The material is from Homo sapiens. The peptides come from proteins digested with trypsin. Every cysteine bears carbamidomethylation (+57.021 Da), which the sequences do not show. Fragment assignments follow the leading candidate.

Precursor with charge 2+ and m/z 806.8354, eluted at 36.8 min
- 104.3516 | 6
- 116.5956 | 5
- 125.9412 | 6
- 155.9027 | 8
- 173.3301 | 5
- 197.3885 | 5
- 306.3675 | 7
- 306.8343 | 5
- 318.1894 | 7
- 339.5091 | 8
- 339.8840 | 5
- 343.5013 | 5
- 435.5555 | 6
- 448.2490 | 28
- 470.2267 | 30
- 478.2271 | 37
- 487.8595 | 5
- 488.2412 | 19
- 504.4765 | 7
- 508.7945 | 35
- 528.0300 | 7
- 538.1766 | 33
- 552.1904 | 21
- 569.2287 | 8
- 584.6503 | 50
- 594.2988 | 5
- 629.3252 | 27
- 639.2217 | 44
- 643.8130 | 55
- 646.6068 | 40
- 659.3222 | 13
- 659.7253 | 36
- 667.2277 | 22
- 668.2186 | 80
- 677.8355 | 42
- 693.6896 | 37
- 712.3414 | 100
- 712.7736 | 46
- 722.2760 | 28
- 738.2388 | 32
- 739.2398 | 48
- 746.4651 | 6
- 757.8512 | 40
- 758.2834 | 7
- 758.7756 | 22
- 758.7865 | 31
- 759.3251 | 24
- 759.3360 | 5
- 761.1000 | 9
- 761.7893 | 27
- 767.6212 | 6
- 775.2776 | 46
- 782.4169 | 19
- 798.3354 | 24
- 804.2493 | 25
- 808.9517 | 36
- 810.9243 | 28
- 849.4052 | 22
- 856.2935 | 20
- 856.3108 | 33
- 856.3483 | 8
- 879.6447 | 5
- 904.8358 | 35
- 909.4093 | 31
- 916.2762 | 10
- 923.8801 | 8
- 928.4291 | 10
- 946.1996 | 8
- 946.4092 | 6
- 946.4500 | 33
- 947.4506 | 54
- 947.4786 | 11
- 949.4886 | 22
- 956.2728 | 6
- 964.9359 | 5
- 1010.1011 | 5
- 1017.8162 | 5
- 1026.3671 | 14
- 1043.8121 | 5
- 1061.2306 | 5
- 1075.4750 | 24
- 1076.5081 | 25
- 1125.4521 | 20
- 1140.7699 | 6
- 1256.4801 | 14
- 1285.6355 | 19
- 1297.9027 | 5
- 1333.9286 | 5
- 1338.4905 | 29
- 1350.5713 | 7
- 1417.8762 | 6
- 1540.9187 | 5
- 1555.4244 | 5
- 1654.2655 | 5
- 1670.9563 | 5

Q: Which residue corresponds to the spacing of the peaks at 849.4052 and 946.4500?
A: With a residue mass of 97.0528, proline (P) matches the gap of 97.0448.

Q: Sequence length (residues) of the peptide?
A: Residue count: 13.

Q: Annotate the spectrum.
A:
488.2412 y4
849.4052 y7 +DFV
946.4500 y8 +P
1075.4750 y9 +E
1285.6355 y11 +PL
538.1766 b4
667.2277 b5 +E
1026.3671 b8 +PDF
1125.4521 b9 +V
470.2267 y4-H2O
928.4291 y8-H2O
677.8355 y12-H3PO4^2
569.2287 b5-H3PO4
639.2217 a5
757.8512 prec-H3PO4^2
798.3354 prec-NH3^2

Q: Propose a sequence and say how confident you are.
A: CS[+79.9663]PLEPDFVPDEK
Conf.: high

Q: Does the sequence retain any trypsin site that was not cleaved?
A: Missed sites: 0.